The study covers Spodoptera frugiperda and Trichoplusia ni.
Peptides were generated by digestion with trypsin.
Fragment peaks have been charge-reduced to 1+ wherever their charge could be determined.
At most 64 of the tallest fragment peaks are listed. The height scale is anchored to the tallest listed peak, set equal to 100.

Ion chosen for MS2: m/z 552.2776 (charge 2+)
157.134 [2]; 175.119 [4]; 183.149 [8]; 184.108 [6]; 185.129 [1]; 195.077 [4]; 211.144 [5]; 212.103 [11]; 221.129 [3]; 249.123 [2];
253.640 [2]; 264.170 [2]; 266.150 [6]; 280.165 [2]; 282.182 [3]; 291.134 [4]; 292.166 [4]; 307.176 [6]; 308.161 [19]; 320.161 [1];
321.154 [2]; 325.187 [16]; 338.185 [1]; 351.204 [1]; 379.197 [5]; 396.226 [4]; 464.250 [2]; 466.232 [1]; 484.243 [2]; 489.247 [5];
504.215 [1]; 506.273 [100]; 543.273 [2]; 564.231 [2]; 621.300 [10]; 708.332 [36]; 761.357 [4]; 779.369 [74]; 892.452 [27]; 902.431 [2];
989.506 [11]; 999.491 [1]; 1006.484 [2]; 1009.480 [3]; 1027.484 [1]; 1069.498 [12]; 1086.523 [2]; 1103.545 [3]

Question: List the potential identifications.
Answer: NPLASDPAYR (99%)

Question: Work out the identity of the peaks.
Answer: 157.13 = internal LA-CO; 175.12 = y1; 183.15 = internal PL-CO; 184.11 = a2; 185.13 = internal LA; 195.08 = b2-NH3; 211.14 = internal PL; 212.10 = b2; 282.18 = internal PLA; 307.18 = b3-H2O; 308.16 = b3-NH3; 321.15 = y2-NH3; 325.19 = b3; 338.19 = y2; 379.20 = b4-NH3; 396.23 = b4; 466.23 = b5-NH3; 484.24 = internal PLASD; 489.25 = y4-NH3; 506.27 = y4; 543.27 = prec-H2O(2+); 621.30 = y5; 708.33 = y6; 761.36 = y7-H2O; 779.37 = y7; 892.45 = y8; 989.51 = y9; 1103.55 = prec

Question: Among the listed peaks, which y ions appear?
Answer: y1, y2, y4, y5, y6, y7, y8 and y9.